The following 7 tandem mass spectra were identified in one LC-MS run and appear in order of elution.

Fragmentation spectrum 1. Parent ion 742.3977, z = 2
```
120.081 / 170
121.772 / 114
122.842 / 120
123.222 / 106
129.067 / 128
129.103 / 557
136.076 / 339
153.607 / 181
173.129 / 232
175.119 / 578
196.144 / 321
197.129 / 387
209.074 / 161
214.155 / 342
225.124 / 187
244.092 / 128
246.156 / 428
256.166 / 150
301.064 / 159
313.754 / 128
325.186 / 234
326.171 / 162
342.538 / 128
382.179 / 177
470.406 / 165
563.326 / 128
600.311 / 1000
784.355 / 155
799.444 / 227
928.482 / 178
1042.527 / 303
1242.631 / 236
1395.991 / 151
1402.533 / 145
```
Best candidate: QLTVNEAKPQEAR, 99%
Fragment assignments:
```
120.081 / 170 [?]
121.772 / 114 [?]
122.842 / 120 [?]
123.222 / 106 [?]
129.067 / 128 [?]
129.103 / 557 [?]
136.076 / 339 [?]
153.607 / 181 [?]
173.129 / 232 [?]
175.119 / 578 [y1]
196.144 / 321 [?]
197.129 / 387 [?]
209.074 / 161 [?]
214.155 / 342 [a2]
225.124 / 187 [b2-NH3]
244.092 / 128 [internal NE]
246.156 / 428 [y2]
256.166 / 150 [?]
301.064 / 159 [?]
313.754 / 128 [?]
325.186 / 234 [b3-H2O]
326.171 / 162 [b3-NH3]
342.538 / 128 [?]
382.179 / 177 [?]
470.406 / 165 [?]
563.326 / 128 [?]
600.311 / 1000 [y5]
784.355 / 155 [?]
799.444 / 227 [y7]
928.482 / 178 [y8]
1042.527 / 303 [y9]
1242.631 / 236 [y11]
1395.991 / 151 [?]
1402.533 / 145 [?]
```

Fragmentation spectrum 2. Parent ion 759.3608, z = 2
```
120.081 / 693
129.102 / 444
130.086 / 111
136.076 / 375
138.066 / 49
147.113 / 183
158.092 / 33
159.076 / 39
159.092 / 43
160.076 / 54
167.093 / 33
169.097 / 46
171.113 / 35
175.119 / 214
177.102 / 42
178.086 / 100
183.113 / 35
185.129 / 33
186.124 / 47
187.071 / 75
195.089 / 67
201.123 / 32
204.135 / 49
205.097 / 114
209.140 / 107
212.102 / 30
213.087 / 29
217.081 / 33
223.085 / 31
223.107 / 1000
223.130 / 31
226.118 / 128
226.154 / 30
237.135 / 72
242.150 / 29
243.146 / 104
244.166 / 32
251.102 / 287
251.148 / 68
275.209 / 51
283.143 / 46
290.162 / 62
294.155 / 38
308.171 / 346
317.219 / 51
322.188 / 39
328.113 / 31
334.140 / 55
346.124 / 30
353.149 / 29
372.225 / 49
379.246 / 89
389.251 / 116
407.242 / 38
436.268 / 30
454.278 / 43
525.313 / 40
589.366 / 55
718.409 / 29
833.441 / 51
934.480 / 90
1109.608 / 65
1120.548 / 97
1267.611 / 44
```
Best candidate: SYFGETDETVNKK, 99%
Fragment assignments:
```
120.081 / 693 [imm F]
129.102 / 444 [y1-H2O]
130.086 / 111 [y1-NH3]
136.076 / 375 [imm Y]
138.066 / 49 [?]
147.113 / 183 [y1]
158.092 / 33 [?]
159.076 / 39 [internal GE-CO]
159.092 / 43 [?]
160.076 / 54 [?]
167.093 / 33 [?]
169.097 / 46 [?]
171.113 / 35 [?]
175.119 / 214 [?]
177.102 / 42 [internal FG-CO]
178.086 / 100 [?]
183.113 / 35 [internal TV-H2O]
185.129 / 33 [?]
186.124 / 47 [?]
187.071 / 75 [internal GE]
195.089 / 67 [?]
201.123 / 32 [internal TV]
204.135 / 49 [?]
205.097 / 114 [internal FG]
209.140 / 107 [?]
212.102 / 30 [?]
213.087 / 29 [?]
217.081 / 33 [internal TD]
223.085 / 31 [?]
223.107 / 1000 [a2]
223.130 / 31 [?]
226.118 / 128 [?]
226.154 / 30 [?]
237.135 / 72 [?]
242.150 / 29 [?]
243.146 / 104 [internal NK]
244.166 / 32 [?]
251.102 / 287 [b2]
251.148 / 68 [?]
275.209 / 51 [y2]
283.143 / 46 [?]
290.162 / 62 [?]
294.155 / 38 [?]
308.171 / 346 [?]
317.219 / 51 [?]
322.188 / 39 [?]
328.113 / 31 [internal ETD-H2O]
334.140 / 55 [internal FGE]
346.124 / 30 [internal ETD]
353.149 / 29 [?]
372.225 / 49 [y3-NH3]
379.246 / 89 [?]
389.251 / 116 [y3]
407.242 / 38 [?]
436.268 / 30 [?]
454.278 / 43 [?]
525.313 / 40 [?]
589.366 / 55 [y5]
718.409 / 29 [y6]
833.441 / 51 [y7]
934.480 / 90 [y8]
1109.608 / 65 [?]
1120.548 / 97 [y10]
1267.611 / 44 [y11]
```

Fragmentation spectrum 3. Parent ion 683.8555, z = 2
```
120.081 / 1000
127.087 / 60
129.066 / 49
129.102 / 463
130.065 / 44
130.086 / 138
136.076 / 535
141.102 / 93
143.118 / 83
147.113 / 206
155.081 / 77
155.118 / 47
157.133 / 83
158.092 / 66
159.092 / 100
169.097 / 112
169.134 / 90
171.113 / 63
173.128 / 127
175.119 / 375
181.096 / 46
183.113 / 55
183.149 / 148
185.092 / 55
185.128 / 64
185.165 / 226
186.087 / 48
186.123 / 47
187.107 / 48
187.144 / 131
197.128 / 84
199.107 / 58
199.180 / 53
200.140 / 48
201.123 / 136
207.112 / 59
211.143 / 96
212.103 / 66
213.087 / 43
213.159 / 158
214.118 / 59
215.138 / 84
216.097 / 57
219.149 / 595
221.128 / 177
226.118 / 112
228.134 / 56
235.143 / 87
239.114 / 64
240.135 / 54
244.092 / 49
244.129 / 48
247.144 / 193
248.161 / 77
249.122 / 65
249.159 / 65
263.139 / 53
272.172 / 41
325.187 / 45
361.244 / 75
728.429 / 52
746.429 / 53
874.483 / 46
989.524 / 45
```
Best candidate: FVMDQTNAVLTK, 99%
Fragment assignments:
```
120.081 / 1000 [imm F]
127.087 / 60 [?]
129.066 / 49 [?]
129.102 / 463 [y1-H2O]
130.065 / 44 [?]
130.086 / 138 [y1-NH3]
136.076 / 535 [?]
141.102 / 93 [?]
143.118 / 83 [?]
147.113 / 206 [y1]
155.081 / 77 [?]
155.118 / 47 [?]
157.133 / 83 [?]
158.092 / 66 [?]
159.092 / 100 [?]
169.097 / 112 [?]
169.134 / 90 [?]
171.113 / 63 [?]
173.128 / 127 [?]
175.119 / 375 [?]
181.096 / 46 [?]
183.113 / 55 [?]
183.149 / 148 [?]
185.092 / 55 [?]
185.128 / 64 [?]
185.165 / 226 [?]
186.087 / 48 [?]
186.123 / 47 [?]
187.107 / 48 [?]
187.144 / 131 [?]
197.128 / 84 [?]
199.107 / 58 [?]
199.180 / 53 [?]
200.140 / 48 [?]
201.123 / 136 [?]
207.112 / 59 [?]
211.143 / 96 [?]
212.103 / 66 [?]
213.087 / 43 [?]
213.159 / 158 [?]
214.118 / 59 [?]
215.138 / 84 [?]
216.097 / 57 [?]
219.149 / 595 [a2]
221.128 / 177 [?]
226.118 / 112 [?]
228.134 / 56 [?]
235.143 / 87 [?]
239.114 / 64 [?]
240.135 / 54 [?]
244.092 / 49 [?]
244.129 / 48 [?]
247.144 / 193 [b2]
248.161 / 77 [y2]
249.122 / 65 [?]
249.159 / 65 [?]
263.139 / 53 [?]
272.172 / 41 [?]
325.187 / 45 [?]
361.244 / 75 [y3]
728.429 / 52 [y7-H2O]
746.429 / 53 [?]
874.483 / 46 [?]
989.524 / 45 [y9]
```

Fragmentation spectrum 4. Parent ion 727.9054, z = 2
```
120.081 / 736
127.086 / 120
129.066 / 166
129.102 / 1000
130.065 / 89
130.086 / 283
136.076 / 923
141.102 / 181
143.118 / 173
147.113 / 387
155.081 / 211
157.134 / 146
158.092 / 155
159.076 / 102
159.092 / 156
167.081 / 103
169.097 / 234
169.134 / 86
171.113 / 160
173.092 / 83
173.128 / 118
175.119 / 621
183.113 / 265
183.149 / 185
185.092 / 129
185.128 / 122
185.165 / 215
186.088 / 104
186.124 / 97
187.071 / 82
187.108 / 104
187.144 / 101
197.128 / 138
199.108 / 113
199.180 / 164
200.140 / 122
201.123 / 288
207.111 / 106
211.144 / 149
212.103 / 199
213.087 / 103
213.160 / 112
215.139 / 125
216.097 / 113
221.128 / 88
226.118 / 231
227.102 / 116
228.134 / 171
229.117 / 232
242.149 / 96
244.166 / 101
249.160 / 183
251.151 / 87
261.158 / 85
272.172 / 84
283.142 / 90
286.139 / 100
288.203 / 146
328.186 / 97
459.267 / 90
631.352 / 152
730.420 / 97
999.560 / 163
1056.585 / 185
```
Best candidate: LDVAGPATVTAGNIR, 99%
Fragment assignments:
```
120.081 / 736 [?]
127.086 / 120 [?]
129.066 / 166 [?]
129.102 / 1000 [?]
130.065 / 89 [?]
130.086 / 283 [?]
136.076 / 923 [?]
141.102 / 181 [?]
143.118 / 173 [?]
147.113 / 387 [?]
155.081 / 211 [?]
157.134 / 146 [?]
158.092 / 155 [y1-NH3]
159.076 / 102 [?]
159.092 / 156 [?]
167.081 / 103 [?]
169.097 / 234 [?]
169.134 / 86 [?]
171.113 / 160 [?]
173.092 / 83 [?]
173.128 / 118 [?]
175.119 / 621 [y1]
183.113 / 265 [?]
183.149 / 185 [?]
185.092 / 129 [?]
185.128 / 122 [?]
185.165 / 215 [?]
186.088 / 104 [?]
186.124 / 97 [?]
187.071 / 82 [?]
187.108 / 104 [?]
187.144 / 101 [?]
197.128 / 138 [?]
199.108 / 113 [?]
199.180 / 164 [?]
200.140 / 122 [?]
201.123 / 288 [a2]
207.111 / 106 [?]
211.144 / 149 [?]
212.103 / 199 [?]
213.087 / 103 [?]
213.160 / 112 [?]
215.139 / 125 [?]
216.097 / 113 [?]
221.128 / 88 [?]
226.118 / 231 [?]
227.102 / 116 [?]
228.134 / 171 [?]
229.117 / 232 [b2]
242.149 / 96 [?]
244.166 / 101 [?]
249.160 / 183 [?]
251.151 / 87 [?]
261.158 / 85 [?]
272.172 / 84 [?]
283.142 / 90 [?]
286.139 / 100 [?]
288.203 / 146 [y2]
328.186 / 97 [b3]
459.267 / 90 [y4]
631.352 / 152 [y6]
730.420 / 97 [y7]
999.560 / 163 [y10]
1056.585 / 185 [y11]
```

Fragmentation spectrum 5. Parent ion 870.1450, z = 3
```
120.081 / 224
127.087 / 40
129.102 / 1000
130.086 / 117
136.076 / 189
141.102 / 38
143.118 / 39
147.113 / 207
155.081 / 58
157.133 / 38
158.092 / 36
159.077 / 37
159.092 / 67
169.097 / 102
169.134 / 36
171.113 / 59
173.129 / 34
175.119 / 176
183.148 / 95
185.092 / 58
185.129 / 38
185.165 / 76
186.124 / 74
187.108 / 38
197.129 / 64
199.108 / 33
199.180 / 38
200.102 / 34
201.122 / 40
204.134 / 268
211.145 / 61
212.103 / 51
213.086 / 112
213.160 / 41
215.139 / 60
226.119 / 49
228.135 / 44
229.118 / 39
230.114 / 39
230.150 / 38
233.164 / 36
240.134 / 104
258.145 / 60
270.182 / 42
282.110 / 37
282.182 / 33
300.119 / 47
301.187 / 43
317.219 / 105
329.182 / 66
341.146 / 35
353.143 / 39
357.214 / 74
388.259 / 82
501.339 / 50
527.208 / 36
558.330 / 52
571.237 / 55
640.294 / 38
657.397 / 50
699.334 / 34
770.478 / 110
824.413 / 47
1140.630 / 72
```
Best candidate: KTASGIVIPDSAAEKPDQGEILAIGK, 90%
Fragment assignments:
```
120.081 / 224 [?]
127.087 / 40 [?]
129.102 / 1000 [y1-H2O]
130.086 / 117 [y1-NH3]
136.076 / 189 [?]
141.102 / 38 [?]
143.118 / 39 [?]
147.113 / 207 [y1]
155.081 / 58 [?]
157.133 / 38 [?]
158.092 / 36 [?]
159.077 / 37 [?]
159.092 / 67 [?]
169.097 / 102 [?]
169.134 / 36 [?]
171.113 / 59 [?]
173.129 / 34 [?]
175.119 / 176 [?]
183.148 / 95 [?]
185.092 / 58 [?]
185.129 / 38 [?]
185.165 / 76 [?]
186.124 / 74 [y2-H2O]
187.108 / 38 [y2-NH3]
197.129 / 64 [?]
199.108 / 33 [?]
199.180 / 38 [?]
200.102 / 34 [?]
201.122 / 40 [?]
204.134 / 268 [y2]
211.145 / 61 [?]
212.103 / 51 [internal SAA-H2O]
213.086 / 112 [?]
213.160 / 41 [?]
215.139 / 60 [?]
226.119 / 49 [?]
228.135 / 44 [?]
229.118 / 39 [?]
230.114 / 39 [internal SAA]
230.150 / 38 [b2]
233.164 / 36 [?]
240.134 / 104 [internal SGI-H2O]
258.145 / 60 [internal SGI]
270.182 / 42 [internal GIV]
282.110 / 37 [internal PDS-H2O]
282.182 / 33 [?]
300.119 / 47 [internal PDS]
301.187 / 43 [b3]
317.219 / 105 [y3]
329.182 / 66 [internal AEK]
341.146 / 35 [internal PDQ]
353.143 / 39 [?]
357.214 / 74 [internal SGIV]
388.259 / 82 [y4]
501.339 / 50 [y5]
527.208 / 36 [internal PDQGE]
558.330 / 52 [b6]
571.237 / 55 [internal PDSAAE]
640.294 / 38 [internal PDQGEI]
657.397 / 50 [b7]
699.334 / 34 [?]
770.478 / 110 [b8]
824.413 / 47 [?]
1140.630 / 72 [b12]
```

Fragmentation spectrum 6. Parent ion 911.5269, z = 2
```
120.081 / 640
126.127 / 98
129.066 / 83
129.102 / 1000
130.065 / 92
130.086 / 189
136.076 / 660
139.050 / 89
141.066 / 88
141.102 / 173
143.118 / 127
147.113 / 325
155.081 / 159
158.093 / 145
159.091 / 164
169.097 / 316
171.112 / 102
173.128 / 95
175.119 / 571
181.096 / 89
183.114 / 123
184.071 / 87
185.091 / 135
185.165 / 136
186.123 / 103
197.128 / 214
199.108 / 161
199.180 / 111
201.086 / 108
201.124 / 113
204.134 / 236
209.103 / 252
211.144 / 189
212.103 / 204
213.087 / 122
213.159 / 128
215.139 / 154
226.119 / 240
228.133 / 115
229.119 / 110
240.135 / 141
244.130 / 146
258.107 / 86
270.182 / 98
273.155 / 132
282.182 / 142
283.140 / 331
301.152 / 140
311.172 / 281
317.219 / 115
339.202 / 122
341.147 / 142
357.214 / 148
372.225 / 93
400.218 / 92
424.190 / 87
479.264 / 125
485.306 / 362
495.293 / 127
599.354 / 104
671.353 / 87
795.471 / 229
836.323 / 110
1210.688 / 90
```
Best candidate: VGSGVLVSVTQPVNPAIGK, 99%
Fragment assignments:
```
120.081 / 640 [?]
126.127 / 98 [?]
129.066 / 83 [?]
129.102 / 1000 [a2]
130.065 / 92 [?]
130.086 / 189 [y1-NH3]
136.076 / 660 [?]
139.050 / 89 [?]
141.066 / 88 [?]
141.102 / 173 [?]
143.118 / 127 [?]
147.113 / 325 [y1]
155.081 / 159 [?]
158.093 / 145 [?]
159.091 / 164 [?]
169.097 / 316 [?]
171.112 / 102 [?]
173.128 / 95 [?]
175.119 / 571 [?]
181.096 / 89 [?]
183.114 / 123 [?]
184.071 / 87 [?]
185.091 / 135 [?]
185.165 / 136 [?]
186.123 / 103 [y2-H2O]
197.128 / 214 [?]
199.108 / 161 [?]
199.180 / 111 [?]
201.086 / 108 [?]
201.124 / 113 [?]
204.134 / 236 [y2]
209.103 / 252 [?]
211.144 / 189 [?]
212.103 / 204 [?]
213.087 / 122 [?]
213.159 / 128 [?]
215.139 / 154 [?]
226.119 / 240 [b3-H2O]
228.133 / 115 [?]
229.119 / 110 [?]
240.135 / 141 [?]
244.130 / 146 [b3]
258.107 / 86 [?]
270.182 / 98 [internal GVL]
273.155 / 132 [a4]
282.182 / 142 [internal PAI]
283.140 / 331 [b4-H2O]
301.152 / 140 [b4]
311.172 / 281 [internal PVN]
317.219 / 115 [y3]
339.202 / 122 [internal PAIG]
341.147 / 142 [?]
357.214 / 148 [internal SGVL]
372.225 / 93 [a5]
400.218 / 92 [b5]
424.190 / 87 [?]
479.264 / 125 [internal PVNPA]
485.306 / 362 [y5]
495.293 / 127 [b6-H2O]
599.354 / 104 [y6]
671.353 / 87 [?]
795.471 / 229 [y8]
836.323 / 110 [?]
1210.688 / 90 [y12]
```

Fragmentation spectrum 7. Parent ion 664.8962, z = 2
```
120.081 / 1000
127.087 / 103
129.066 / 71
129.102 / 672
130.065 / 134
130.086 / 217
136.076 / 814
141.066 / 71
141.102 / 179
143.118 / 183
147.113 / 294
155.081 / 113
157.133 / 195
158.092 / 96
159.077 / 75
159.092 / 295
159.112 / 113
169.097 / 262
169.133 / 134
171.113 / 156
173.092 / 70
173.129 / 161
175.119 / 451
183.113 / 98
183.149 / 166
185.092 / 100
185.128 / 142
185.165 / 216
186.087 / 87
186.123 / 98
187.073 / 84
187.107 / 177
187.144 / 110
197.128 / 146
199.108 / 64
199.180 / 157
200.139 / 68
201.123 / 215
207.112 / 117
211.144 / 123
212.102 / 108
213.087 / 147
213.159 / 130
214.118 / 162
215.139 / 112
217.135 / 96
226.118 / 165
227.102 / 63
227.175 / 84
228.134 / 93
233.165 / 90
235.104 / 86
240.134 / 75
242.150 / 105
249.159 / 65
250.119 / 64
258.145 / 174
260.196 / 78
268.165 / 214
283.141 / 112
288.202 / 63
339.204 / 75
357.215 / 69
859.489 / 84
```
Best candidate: VSVAIVDQSGLLK, 90%
Fragment assignments:
```
120.081 / 1000 [?]
127.087 / 103 [?]
129.066 / 71 [?]
129.102 / 672 [y1-H2O]
130.065 / 134 [?]
130.086 / 217 [y1-NH3]
136.076 / 814 [?]
141.066 / 71 [?]
141.102 / 179 [?]
143.118 / 183 [?]
147.113 / 294 [y1]
155.081 / 113 [?]
157.133 / 195 [?]
158.092 / 96 [?]
159.077 / 75 [?]
159.092 / 295 [?]
159.112 / 113 [a2]
169.097 / 262 [b2-H2O]
169.133 / 134 [?]
171.113 / 156 [?]
173.092 / 70 [?]
173.129 / 161 [?]
175.119 / 451 [?]
183.113 / 98 [?]
183.149 / 166 [?]
185.092 / 100 [?]
185.128 / 142 [?]
185.165 / 216 [?]
186.087 / 87 [?]
186.123 / 98 [?]
187.073 / 84 [?]
187.107 / 177 [b2]
187.144 / 110 [?]
197.128 / 146 [?]
199.108 / 64 [?]
199.180 / 157 [?]
200.139 / 68 [?]
201.123 / 215 [?]
207.112 / 117 [?]
211.144 / 123 [?]
212.102 / 108 [?]
213.087 / 147 [?]
213.159 / 130 [?]
214.118 / 162 [?]
215.139 / 112 [?]
217.135 / 96 [?]
226.118 / 165 [?]
227.102 / 63 [?]
227.175 / 84 [?]
228.134 / 93 [?]
233.165 / 90 [?]
235.104 / 86 [?]
240.134 / 75 [?]
242.150 / 105 [?]
249.159 / 65 [?]
250.119 / 64 [?]
258.145 / 174 [?]
260.196 / 78 [y2]
268.165 / 214 [b3-H2O]
283.141 / 112 [?]
288.202 / 63 [?]
339.204 / 75 [b4-H2O]
357.215 / 69 [b4]
859.489 / 84 [y8]
```

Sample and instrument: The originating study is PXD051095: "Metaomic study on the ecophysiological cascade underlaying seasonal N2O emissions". Recorded for this sample: organism: wastewater treatment plant microbial community; extract: total protein, tryptic peptides. Proteolysis: trypsin. MS2 spectra: HCD, acquired on Q Exactive Plus.